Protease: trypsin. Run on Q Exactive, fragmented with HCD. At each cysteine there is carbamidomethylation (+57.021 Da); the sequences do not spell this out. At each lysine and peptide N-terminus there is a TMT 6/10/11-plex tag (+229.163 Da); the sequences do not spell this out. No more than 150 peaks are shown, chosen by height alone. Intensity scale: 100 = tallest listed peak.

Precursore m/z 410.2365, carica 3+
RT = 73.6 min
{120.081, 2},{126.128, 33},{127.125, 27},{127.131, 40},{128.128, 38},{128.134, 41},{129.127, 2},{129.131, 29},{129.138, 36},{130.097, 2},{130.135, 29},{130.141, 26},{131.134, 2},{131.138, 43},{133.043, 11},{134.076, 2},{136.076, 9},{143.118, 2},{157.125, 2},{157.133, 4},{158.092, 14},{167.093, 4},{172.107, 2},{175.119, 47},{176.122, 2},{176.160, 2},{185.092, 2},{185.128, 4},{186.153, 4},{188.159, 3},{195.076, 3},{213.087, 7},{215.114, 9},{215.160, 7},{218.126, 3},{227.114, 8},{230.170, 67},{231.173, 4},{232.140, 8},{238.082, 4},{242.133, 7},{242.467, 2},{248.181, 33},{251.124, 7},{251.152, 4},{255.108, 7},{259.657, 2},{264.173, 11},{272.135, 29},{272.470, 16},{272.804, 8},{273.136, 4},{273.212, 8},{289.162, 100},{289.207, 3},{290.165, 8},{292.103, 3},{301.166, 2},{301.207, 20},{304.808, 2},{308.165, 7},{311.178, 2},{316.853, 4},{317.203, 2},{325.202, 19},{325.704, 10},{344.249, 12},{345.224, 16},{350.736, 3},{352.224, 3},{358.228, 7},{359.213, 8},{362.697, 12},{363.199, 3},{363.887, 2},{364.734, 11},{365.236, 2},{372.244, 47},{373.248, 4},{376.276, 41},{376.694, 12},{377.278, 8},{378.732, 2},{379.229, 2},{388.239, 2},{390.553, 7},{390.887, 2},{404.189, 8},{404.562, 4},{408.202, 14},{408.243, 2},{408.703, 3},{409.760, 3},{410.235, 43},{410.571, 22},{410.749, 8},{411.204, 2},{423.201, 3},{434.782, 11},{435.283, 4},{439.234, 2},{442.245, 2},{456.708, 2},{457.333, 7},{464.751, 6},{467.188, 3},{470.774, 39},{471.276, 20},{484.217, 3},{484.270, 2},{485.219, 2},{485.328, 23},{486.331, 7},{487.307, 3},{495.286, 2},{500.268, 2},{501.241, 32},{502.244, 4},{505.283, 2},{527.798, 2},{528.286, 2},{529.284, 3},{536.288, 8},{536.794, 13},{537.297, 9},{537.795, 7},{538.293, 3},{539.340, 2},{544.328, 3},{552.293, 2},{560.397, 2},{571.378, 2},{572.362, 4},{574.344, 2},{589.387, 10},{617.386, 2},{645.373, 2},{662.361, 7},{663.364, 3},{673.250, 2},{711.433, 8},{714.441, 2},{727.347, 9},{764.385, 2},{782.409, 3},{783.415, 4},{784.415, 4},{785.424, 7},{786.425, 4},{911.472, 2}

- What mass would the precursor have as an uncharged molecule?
  1227.688 Da, which is the difference m/z − 1.00728 multiplied by 3.

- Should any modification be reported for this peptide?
  Negative.

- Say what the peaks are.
  126.128 tag reporter | 127.125 tag reporter | 127.131 tag reporter | 128.128 tag reporter | 128.134 tag reporter | 129.127 tag reporter | 129.131 tag reporter | 129.138 tag reporter | 130.135 tag reporter | 130.141 tag reporter | 131.134 tag reporter | 131.138 tag reporter | 157.133 internal-AL-CO | 158.092 y1-NH3 | 175.119 y1 | 176.122 y1 13C | 185.092 internal-PD-CO | 185.128 internal-AL | 213.087 internal-PD | 230.170 intact tag | 231.173 intact tag 13C | 251.124 y4^2 | 272.135 y2-NH3 | 273.136 y2-NH3 13C | 273.212 a1 | 289.162 y2 | 290.165 y2 13C | 301.207 b1 | 344.249 a2 | 364.734 b5^2 | 365.236 b5^2 13C | 372.244 b2 | 373.248 b2 13C | 404.189 y3 | 404.562 precursor-NH3^3 | 410.235 precursor^3 | 410.571 precursor^3 13C | 457.333 a3 | 464.751 y8^2 | 470.774 b7^2 | 471.276 b7^2 13C | 484.217 y4-NH3 | 485.328 b3 | 486.331 b3 13C | 501.241 y4 | 502.244 y4 13C | 527.798 b8^2 | 572.362 b4 | 711.433 b5-NH3 | 727.347 y6-NH3 | 911.472 y8-NH3

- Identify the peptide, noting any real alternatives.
  AALSRPDNR, 0.99

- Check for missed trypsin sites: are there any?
  No missed cleavages.

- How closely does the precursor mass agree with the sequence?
  The mass error is -0.8 ppm, as the calculated m/z is 410.2368.